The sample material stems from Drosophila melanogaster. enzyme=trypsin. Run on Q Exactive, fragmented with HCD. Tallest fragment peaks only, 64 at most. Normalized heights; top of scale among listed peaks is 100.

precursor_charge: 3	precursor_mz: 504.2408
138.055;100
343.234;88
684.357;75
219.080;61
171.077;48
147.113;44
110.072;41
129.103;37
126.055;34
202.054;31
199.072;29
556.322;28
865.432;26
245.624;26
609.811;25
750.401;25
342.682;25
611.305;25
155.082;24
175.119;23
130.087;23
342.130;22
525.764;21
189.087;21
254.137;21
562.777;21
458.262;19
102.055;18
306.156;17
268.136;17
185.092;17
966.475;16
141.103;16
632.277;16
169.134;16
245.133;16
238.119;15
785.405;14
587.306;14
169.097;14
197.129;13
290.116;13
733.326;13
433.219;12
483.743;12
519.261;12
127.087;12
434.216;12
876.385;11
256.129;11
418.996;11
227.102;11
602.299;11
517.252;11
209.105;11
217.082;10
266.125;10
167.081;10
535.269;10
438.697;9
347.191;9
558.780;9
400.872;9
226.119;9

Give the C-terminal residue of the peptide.
Arginine, written R.

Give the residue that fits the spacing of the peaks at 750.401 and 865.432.
Taking the difference yields 115.031, in agreement with asparagine (N) with deamidation, residue mass 115.027.

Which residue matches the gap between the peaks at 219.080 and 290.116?
The residue matching the gap of 71.036 is alanine (A), residue mass 71.037.

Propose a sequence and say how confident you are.
AM(ox)APSATN(deam)GHGAGPVR, probability 0.99

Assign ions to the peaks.
  219.080 b2
  110.072 Imm-H
  556.322 y6
  865.432 y9
  750.401 y8
  611.305 y13++
  155.082 b2-CH4SO
  175.119 y1
  562.777 y12++
  966.475 y10
  238.119 int(APS-H2O)
  290.116 b3
  433.219 y9++
  483.743 y10++
  519.261 y11++
  256.129 int(APS)
  602.299 y13-H2O++
  266.125 int(HGA)
  347.191 y7++
  226.119 b3-CH4SO

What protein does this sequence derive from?
GH15728p (Dmel\CG13917, Q9W0D3), residues 1638 to 1653.

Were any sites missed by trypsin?
None present.

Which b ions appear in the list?
b2 and b3.